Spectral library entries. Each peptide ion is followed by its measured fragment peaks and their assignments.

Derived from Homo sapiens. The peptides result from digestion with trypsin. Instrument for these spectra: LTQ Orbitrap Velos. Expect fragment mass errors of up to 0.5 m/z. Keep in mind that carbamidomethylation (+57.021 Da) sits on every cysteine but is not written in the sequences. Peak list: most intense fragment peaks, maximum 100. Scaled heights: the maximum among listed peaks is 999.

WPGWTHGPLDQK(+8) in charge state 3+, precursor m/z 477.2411
148.21; 11 | 151.09; 13 | 175.10; 10 | 187.04; 123 | 195.12; 10
197.00; 14 | 200.94; 22 | 212.36; 12 | 215.08; 71 | 219.12; 12
229.07; 11 | 235.21; 20 | 243.03; 14 | 248.12; 11 | 261.14; 14
274.10; 15 | 277.05; 18 | 281.16; 17 | 298.40; 29 | 310.26; 26
336.34; 17 | 341.23; 29 "b3+" | 359.93; 29 | 369.87; 56 | 398.28; 82 "y3+"
438.86; 195 | 449.18; 81 | 454.36; 113 | 459.08; 122 | 460.18; 172 "b8++"
462.13; 74 | 465.39; 160 | 467.85; 224 | 511.16; 65 "y4+" | 545.73; 42
563.37; 58 | 564.01; 55 | 584.33; 67 | 598.91; 75 | 605.57; 86
606.50; 57 | 607.51; 999 | 608.24; 391 "y5+" | 614.88; 213 | 665.27; 95 "y6+"
670.24; 42 | 678.34; 55 | 679.27; 120 | 680.26; 29 | 711.28; 35
724.63; 21 | 725.34; 25 | 756.71; 16 | 802.36; 11 | 803.39; 11
806.30; 14 | 821.45; 10 | 838.29; 10 | 839.29; 23 | 863.21; 34
919.23; 11
Confidence: 0.95

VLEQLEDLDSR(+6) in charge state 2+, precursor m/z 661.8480
197.08; 19 | 201.02; 11 | 212.13; 10 | 213.08; 60 "b2+" | 215.13; 15
226.18; 17 | 227.12; 19 | 229.19; 13 | 230.15; 12 | 233.18; 54
235.17; 11 | 240.07; 34 | 241.07; 12 | 242.17; 16 | 243.15; 31
244.18; 33 | 246.12; 28 | 247.13; 15 | 248.08; 13 | 249.07; 13
258.08; 35 | 261.12; 59 | 268.14; 121 "y2+" | 300.17; 50 | 334.13; 50
341.28; 70 | 342.19; 75 "b3+" | 369.20; 103 | 376.16; 202 | 383.18; 158 "y3+"
413.22; 63 | 419.22; 85 | 438.50; 99 | 447.14; 229 | 458.43; 85
470.23; 101 "b4+" | 482.26; 75 "y8-H2O++" | 491.32; 73 "y8++" | 496.32; 120 "y4+" | 516.46; 203
524.95; 280 | 547.48; 217 | 554.11; 859 | 554.88; 575 | 555.85; 226
579.39; 311 | 583.39; 320 "b5+" | 611.37; 366 "y5+" | 640.59; 273 | 643.11; 657
644.07; 694 | 649.35; 554 | 650.33; 316 | 652.05; 999 | 652.89; 752
712.42; 153 "b6+" | 740.33; 643 "y6+" | 744.42; 169 | 750.64; 120 | 753.67; 152
754.43; 118 | 758.68; 139 | 797.65; 119 | 810.56; 184 | 820.52; 119
848.58; 116 | 852.81; 138 | 853.47; 426 "y7+" | 874.45; 142 | 875.45; 129
876.44; 880 | 910.44; 150 | 911.49; 143 | 940.44; 130 "b8+" | 947.44; 93
954.42; 118 | 963.54; 78 "y8-H2O+" | 981.43; 559 "y8+" | 982.42; 184 "y8+ iso1" | 983.37; 42
1025.46; 42 | 1055.43; 130 "b9+" | 1060.47; 48 | 1061.46; 46 | 1062.46; 229
1079.46; 105 | 1092.51; 48 "y9-H2O+" | 1094.46; 74 | 1110.46; 370 "y9+" | 1175.50; 13
1193.57; 30 | 1194.63; 22 | 1223.43; 18
Confidence: 0.99

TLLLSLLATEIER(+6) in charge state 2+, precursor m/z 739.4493
215.11; 23 "b2+" | 225.22; 12 | 227.05; 26 | 229.11; 13 | 233.07; 15
234.12; 12 | 242.10; 22 | 242.98; 14 | 244.14; 13 | 245.10; 11
300.95; 29 | 309.13; 35 | 310.14; 89 "y2+ or b3-H2O+" | 314.29; 30 | 316.07; 48
328.20; 107 "b3+" | 341.07; 45 | 392.14; 84 | 397.31; 60 | 411.19; 58
423.20; 169 "y3+" | 429.15; 52 | 441.25; 96 "b4+" | 464.27; 68 | 492.41; 90
496.32; 100 | 510.29; 183 "b5-H2O+" | 524.30; 85 | 528.36; 98 "b5+" | 552.28; 299 "y4+"
605.35; 155 | 623.35; 438 "b6-H2O+ or y11-H2O++" | 626.29; 219 | 631.44; 202 | 641.38; 278 "b6+"
653.32; 647 "y5+" | 718.52; 512 | 721.44; 987 | 722.35; 728 | 723.50; 511
724.41; 999 "y6+" | 727.58; 659 | 729.71; 558 | 730.38; 593 "p-H2O++" | 783.20; 278
807.46; 339 "b8-H2O+" | 819.60; 286 | 825.53; 334 "b8+" | 837.44; 566 "y7+" | 850.09; 247
885.55; 306 | 890.48; 261 | 908.54; 317 "b9-H2O+" | 912.86; 252 | 914.02; 233
926.52; 260 "b9+" | 935.58; 224 | 950.49; 264 "y8+" | 1001.13; 128 | 1013.53; 141
1014.54; 172 | 1035.51; 132 | 1037.47; 501 "y9+" | 1051.56; 116 | 1055.55; 121 "b10+"
1088.85; 61 | 1099.53; 54 | 1107.68; 54 | 1136.49; 59 | 1150.59; 149 "y10+"
1161.51; 63 | 1162.62; 53 | 1168.56; 145 "b11+" | 1212.63; 29 | 1214.40; 27
1226.71; 26 | 1249.60; 34 | 1263.61; 77 "y11+" | 1279.63; 25 "b12-H2O+" | 1290.41; 29
1296.82; 21 | 1297.59; 165 "b12+" | 1323.56; 28 | 1326.72; 18 | 1331.48; 17
Confidence: 0.99

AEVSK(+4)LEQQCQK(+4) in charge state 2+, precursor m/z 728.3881
220.99; 14 | 226.11; 22 | 229.99; 15 | 258.15; 26 | 261.15; 30 "y2-H2O+"
268.13; 20 | 271.10; 29 | 272.17; 54 "a3+" | 300.11; 33 "b3+" | 312.10; 21
328.16; 22 | 342.23; 22 | 345.22; 25 | 355.00; 36 | 387.00; 62 "b4+"
393.08; 35 | 430.16; 40 | 439.23; 64 "y3+" | 447.20; 113 | 464.21; 66
465.23; 69 | 474.31; 45 | 476.23; 52 | 497.25; 43 | 532.25; 63
550.33; 63 | 567.04; 122 "y4+" | 572.05; 414 | 572.77; 154 | 578.56; 169 "y9++"
621.09; 801 | 621.78; 391 | 628.11; 309 "y10++" | 628.88; 147 | 678.60; 283
679.50; 635 | 695.41; 367 "y5+" | 696.51; 594 | 710.29; 999 | 711.27; 317
719.11; 984 "p-H2O++" | 719.86; 725 | 761.35; 96 "b7+" | 768.39; 64 | 773.37; 36
774.48; 29 | 788.41; 41 | 807.27; 51 "y6-NH3+" | 824.36; 198 "y6+" | 825.35; 101 "y6+ iso1"
842.29; 48 | 856.29; 43 | 889.36; 59 "b8+" | 904.32; 36 | 906.78; 38
936.53; 42 | 937.39; 332 "y7+" | 938.34; 108 "y7+ iso1" | 950.24; 35 | 985.83; 175
991.34; 37 | 1007.31; 24 | 1008.08; 44 | 1017.58; 71 "b9+" | 1018.33; 32
1041.28; 35 | 1052.47; 30 "y8-NH3+" | 1069.38; 47 | 1070.33; 30 | 1123.74; 33
1138.74; 26 | 1139.46; 24 "y9-NH3+" | 1144.62; 57 | 1146.10; 26 | 1156.54; 57 "y9+"
1157.57; 26 "y9+ iso1" | 1178.44; 33 | 1211.28; 15 | 1214.44; 13 | 1254.65; 12
1255.53; 24 "y10+" | 1256.66; 16 "y10+ iso1" | 1276.79; 21 | 1304.41; 19 | 1305.51; 26 "b11+"
1306.57; 38 | 1310.70; 16 | 1323.75; 24 | 1340.55; 17 | 1417.25; 28
Confidence: 0.99

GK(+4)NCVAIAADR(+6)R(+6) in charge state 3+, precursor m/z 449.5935
133.02; 23 | 172.00; 110 "y2++ or b2-H2O+" | 181.03; 19 "y1+" | 190.07; 47 "b2+" | 300.36; 12
343.19; 53 "y2+" | 357.25; 10 | 428.70; 66 | 430.80; 72 "y11+++" | 432.07; 80
432.98; 90 | 437.58; 176 | 438.40; 86 | 439.51; 59 | 442.46; 66 "y8++"
522.28; 173 "y9++" | 523.23; 18 | 529.03; 23 | 530.25; 20 | 558.52; 23
570.58; 38 | 579.35; 999 "y10++" | 580.21; 95 | 583.46; 17 | 584.44; 21
634.24; 11 "b6+" | 650.55; 17 | 668.32; 15 | 815.21; 21 | 1004.39; 42 "b10+"
1005.38; 25 "b10+ iso1"
Confidence: 0.99

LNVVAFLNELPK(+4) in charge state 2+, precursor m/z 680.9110
203.05; 11 | 211.05; 33 "b2-NH3+" | 213.12; 14 | 214.14; 14 | 215.05; 15
216.12; 10 | 217.09; 11 | 225.14; 11 | 226.13; 12 | 227.10; 18
228.11; 172 "b2+" | 229.10; 20 | 230.12; 23 "y2-H2O+" | 233.16; 12 | 234.10; 11
235.16; 16 | 239.18; 12 | 240.09; 11 | 241.19; 15 | 242.14; 15
243.10; 28 | 244.15; 22 | 245.16; 15 | 246.24; 19 | 247.14; 38
248.16; 170 "y2+" | 282.17; 46 | 285.14; 52 | 286.15; 56 | 313.25; 56
327.20; 266 "b3+" | 341.17; 44 | 361.26; 110 "y3+" | 367.21; 54 | 381.25; 85
384.25; 68 | 398.27; 135 "a4+" | 413.28; 67 | 426.29; 196 "b4+" | 452.30; 101
469.31; 69 "a5+" | 480.31; 127 "b5-NH3+" | 490.33; 98 "y4+" | 497.36; 227 "b5+" | 498.33; 79 "b5+ iso1"
549.38; 88 | 566.43; 105 | 567.35; 190 "y10++" | 573.47; 116 | 604.40; 436 "y5+"
652.36; 356 | 662.33; 714 | 663.34; 977 | 664.41; 279 | 668.36; 287
671.11; 814 | 672.03; 519 | 717.45; 344 "y6+" | 740.48; 287 "b7-NH3+" | 744.25; 140
745.12; 185 | 757.47; 196 "b7+" | 760.70; 157 | 771.47; 165 | 797.66; 152
811.70; 134 | 818.61; 210 | 840.64; 173 | 841.69; 159 | 863.52; 282
864.50; 778 "y7+" | 868.75; 376 | 869.61; 219 | 898.62; 257 | 918.62; 303
919.61; 103 | 927.55; 129 | 934.53; 263 | 935.51; 999 "y8+" | 953.79; 96
983.55; 76 "b9-NH3+" | 1000.52; 202 "b9+" | 1032.52; 87 | 1033.54; 130 | 1034.57; 616 "y9+"
1074.48; 71 | 1075.50; 48 | 1096.53; 182 "b10-NH3+" | 1113.54; 633 "b10+" | 1114.55; 75 "b10+ iso1"
1115.50; 43 | 1132.61; 49 | 1133.60; 228 "y10+" | 1134.51; 35 "y10+ iso1" | 1188.52; 36
1189.53; 28 | 1204.53; 18 | 1205.52; 26 | 1210.65; 38 "b11+" | 1221.51; 24
Confidence: 0.99